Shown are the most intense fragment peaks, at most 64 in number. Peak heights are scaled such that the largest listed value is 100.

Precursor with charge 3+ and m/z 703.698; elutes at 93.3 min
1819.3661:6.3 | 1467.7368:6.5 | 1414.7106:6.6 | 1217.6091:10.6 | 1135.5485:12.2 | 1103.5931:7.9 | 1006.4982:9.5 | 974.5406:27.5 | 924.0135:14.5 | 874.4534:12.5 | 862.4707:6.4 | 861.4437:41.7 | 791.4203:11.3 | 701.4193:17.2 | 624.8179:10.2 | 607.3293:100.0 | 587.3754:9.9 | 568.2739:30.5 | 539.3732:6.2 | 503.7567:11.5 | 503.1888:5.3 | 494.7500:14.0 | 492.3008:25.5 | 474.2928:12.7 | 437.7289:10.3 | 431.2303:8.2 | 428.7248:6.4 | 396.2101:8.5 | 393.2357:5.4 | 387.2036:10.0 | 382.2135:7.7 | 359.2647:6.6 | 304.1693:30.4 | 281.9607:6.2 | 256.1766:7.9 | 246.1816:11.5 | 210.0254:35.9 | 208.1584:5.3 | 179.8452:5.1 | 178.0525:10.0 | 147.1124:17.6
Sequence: VRHVDPSTNELC(+57.02)NLDLVK
Chance of being right: 99%
Other candidates: nothing close
Modifications: carbamidomethylation on C12
Matched intensity: 79%
Bonds covered: 15 of 17
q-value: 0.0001
Observed mass: 2108.072 Da
Residues whose order the peaks leave open: V1-R2, P6-S7
What each peak is: 147.1124 (y1) | 246.1816 (y2) | 256.1766 (b2) | 304.1693 (b5(2+)) | 359.2647 (y3) | 387.2036 (b7-H2O(2+)) | 393.2357 (b3) | 396.2101 (b7(2+)) | 431.2303 (y7(2+)) | 437.7289 (b8-H2O(2+)) | 474.2928 (y4) | 492.3008 (b4) | 494.7500 (b9-H2O(2+)) | 503.1888 (int C(+57.02)NLD) | 503.7567 (b9(2+)) | 568.2739 (b10(2+)) | 587.3754 (y5) | 607.3293 (b5) | 624.8179 (b11(2+)) | 701.4193 (y6) | 791.4203 (b7) | 861.4437 (y7) | 874.4534 (b8-H2O) | 974.5406 (y8) | 1006.4982 (b9) | 1135.5485 (b10) | 1217.6091 (y10)

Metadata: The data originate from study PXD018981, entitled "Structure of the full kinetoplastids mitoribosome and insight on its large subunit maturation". Species listed for the study: Leishmania tarentolae and Trypanosoma cruzi cruzi. Protease used: trypsin. Mass spectrometer: Q Exactive.